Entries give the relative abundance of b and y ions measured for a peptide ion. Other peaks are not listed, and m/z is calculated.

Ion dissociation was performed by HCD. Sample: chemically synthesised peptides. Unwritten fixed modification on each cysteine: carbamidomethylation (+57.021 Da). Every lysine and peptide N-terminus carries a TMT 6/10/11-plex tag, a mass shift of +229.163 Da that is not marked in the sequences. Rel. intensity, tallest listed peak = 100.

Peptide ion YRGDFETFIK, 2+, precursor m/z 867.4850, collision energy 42
376.276=100 <y1>
393.234=30 <b1>
489.360=29 <y2>
499.251=6 <b6++>
549.335=27 <b2>
549.775=4 <b7++>
606.356=13 <b3>
636.428=18 <y3>
721.383=83 <b4>
737.476=13 <y4>
866.518=4 <y5>
868.451=6 <b5>
997.494=18 <b6>
1013.587=11 <y6>
1098.542=6 <b7>
1245.610=8 <b8>
1358.694=8 <b9>

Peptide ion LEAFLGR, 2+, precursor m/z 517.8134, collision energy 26
175.119=80 <y1>
232.140=9 <y2>
343.254=42 <b1>
345.224=5 <y3>
472.297=67 <b2>
492.293=10 <y4>
543.334=38 <b3>
563.330=72 <y5>
690.402=100 <b4>
692.373=67 <y6>
803.486=86 <b5>
860.508=82 <b6>

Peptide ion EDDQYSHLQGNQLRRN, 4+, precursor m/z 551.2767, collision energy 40
133.061=4 <y1>
289.162=5 <y2>
359.213=11 <b1>
412.562=11 <y10+++>
429.239=10 <y7++>
441.573=3 <y11+++>
445.263=1 <y3>
474.240=29 <b2>
493.268=35 <y8++>
549.810=59 <y9++>
589.267=100 <b3>
618.339=31 <y10++>
661.855=30 <y11++>
673.315=3 <b9++>
717.325=62 <b4>
743.387=9 <y12++>
807.416=1 <y13++>
857.470=1 <y7>
880.389=11 <b5>
967.421=10 <b6>
985.529=1 <y8>

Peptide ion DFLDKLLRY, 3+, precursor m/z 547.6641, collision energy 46
182.081=6 <y1>
338.182=6 <y2>
345.197=52 <b1>
451.266=7 <y3>
461.308=11 <y5++>
492.266=55 <b2>
539.321=68 <b5++>
564.350=6 <y4>
595.863=19 <b6++>
605.350=28 <b3>
648.898=8 <y8++>
652.405=11 <b7++>
720.377=100 <b4>
1036.635=5 <y6>

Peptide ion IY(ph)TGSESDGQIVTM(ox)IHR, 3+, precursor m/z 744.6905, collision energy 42
175.119=100 <y1>
312.178=42 <y2>
337.176=13 <y5++>
343.254=60 <b1>
425.262=30 <y3>
572.297=12 <y4>
586.284=53 <b2>
673.345=60 <y5>
687.332=48 <b3>
744.353=84 <b4>
772.413=40 <y6>
831.385=23 <b5>
885.497=19 <y7>
960.428=52 <b6>
1047.460=10 <b7>
1162.487=22 <b8>
1219.508=18 <b9>
1347.567=12 <b10>

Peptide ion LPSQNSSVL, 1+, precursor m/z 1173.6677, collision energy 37
231.170=1 <y2>
343.254=100 <b1>
440.307=7 <b2>
527.339=13 <b3>
655.398=11 <b4>
769.441=11 <b5>
831.421=4 <y8>
856.473=8 <b6>
943.505=11 <b7>
1042.573=3 <b8>

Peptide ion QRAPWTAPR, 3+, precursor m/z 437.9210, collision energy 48
175.119=100 <y1>
257.669=79 <b2++>
272.172=62 <y2>
293.187=13 <b3++>
341.714=15 <b4++>
343.209=32 <y3>
358.229=85 <b1>
364.198=2 <y6++>
434.753=13 <b5++>
444.257=64 <y4>
477.767=2 <y8++>
485.277=9 <b6++>
514.330=6 <b2>
630.336=21 <y5>
727.389=19 <y6>
798.426=8 <y7>

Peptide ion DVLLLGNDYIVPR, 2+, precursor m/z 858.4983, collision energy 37
175.119=13 <y1>
272.172=44 <y2>
345.197=83 <b1>
371.240=11 <y3>
444.266=64 <b2>
484.324=6 <y4>
557.350=82 <b3>
647.388=100 <y5>
670.434=81 <b4>
762.414=6 <y6>
783.518=38 <b5>
840.539=11 <b6>
876.457=5 <y7>
933.479=36 <y8>
954.582=5 <b7>
1046.563=35 <y9>
1069.609=48 <b8>
1159.647=30 <y10>
1232.672=18 <b9>
1272.731=27 <y11>
1345.756=9 <b10>
1371.799=26 <y12>
1444.825=4 <b11>

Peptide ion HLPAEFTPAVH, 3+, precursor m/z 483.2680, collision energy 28
156.077=72 <y1>
212.121=6 <y4++>
240.660=5 <b2++>
255.145=10 <y2>
262.645=2 <y5++>
289.187=13 <b3++>
324.705=24 <b4++>
326.182=4 <y3>
367.229=42 <b1>
389.226=29 <b5++>
423.235=50 <y4>
462.761=9 <b6++>
480.313=100 <b2>
484.745=18 <y9++>
513.284=4 <b7++>
524.283=15 <y5>
541.287=1 <y10++>
561.811=2 <b8++>
577.366=1 <b3>
597.329=3 <b9++>
648.403=13 <b4>
671.351=16 <y6>
777.446=23 <b5>
800.394=13 <y7>
871.431=11 <y8>
924.514=4 <b6>
968.484=4 <y9>
1025.562=4 <b7>

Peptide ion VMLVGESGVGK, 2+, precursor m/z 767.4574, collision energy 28
329.239=63 <b1>
376.276=10 <y1>
433.297=41 <y2>
460.279=51 <b2>
532.366=9 <y3>
573.363=74 <b3>
589.387=22 <y4>
672.432=84 <b4>
676.419=40 <y5>
729.453=19 <b5>
805.462=16 <y6>
858.496=37 <b6>
862.483=100 <y7>
945.528=15 <b7>
961.552=48 <y8>
1002.549=9 <b8>
1074.636=27 <y9>
1101.618=17 <b9>
1158.639=5 <b10>
1205.676=49 <y10>